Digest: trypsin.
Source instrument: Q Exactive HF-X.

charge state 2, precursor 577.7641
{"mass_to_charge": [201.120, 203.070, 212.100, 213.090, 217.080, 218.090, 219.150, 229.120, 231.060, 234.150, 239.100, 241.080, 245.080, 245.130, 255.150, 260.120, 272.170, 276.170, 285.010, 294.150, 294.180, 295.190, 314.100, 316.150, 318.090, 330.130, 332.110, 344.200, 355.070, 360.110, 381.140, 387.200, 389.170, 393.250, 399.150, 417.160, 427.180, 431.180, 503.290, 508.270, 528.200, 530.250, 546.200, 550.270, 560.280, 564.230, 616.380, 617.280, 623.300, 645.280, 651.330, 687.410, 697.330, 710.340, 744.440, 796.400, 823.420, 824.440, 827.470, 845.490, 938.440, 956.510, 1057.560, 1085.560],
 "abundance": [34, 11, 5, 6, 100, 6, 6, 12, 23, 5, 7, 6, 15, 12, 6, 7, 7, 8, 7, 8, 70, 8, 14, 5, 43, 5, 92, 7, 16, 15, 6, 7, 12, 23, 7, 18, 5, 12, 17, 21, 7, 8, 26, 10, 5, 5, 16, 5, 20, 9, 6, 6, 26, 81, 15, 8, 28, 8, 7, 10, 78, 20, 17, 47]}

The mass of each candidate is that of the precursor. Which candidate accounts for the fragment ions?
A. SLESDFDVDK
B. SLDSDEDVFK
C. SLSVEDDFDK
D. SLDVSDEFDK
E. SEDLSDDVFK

Answer: E, SEDLSDDVFK.

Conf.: 0.99
What each peak is:
217.080  b2+
231.060  internal DD
276.170  y2-H2O+
294.180  y2+
314.100  b3-H2O+
316.150  internal DLS
318.090  internal SDD
330.130  internal DDV
332.110  b3+
393.250  y3+
417.160  internal SDDV
427.180  b4-H2O+
508.270  y4+
623.300  y5+
710.340  y6+
823.420  y7+
938.440  y8+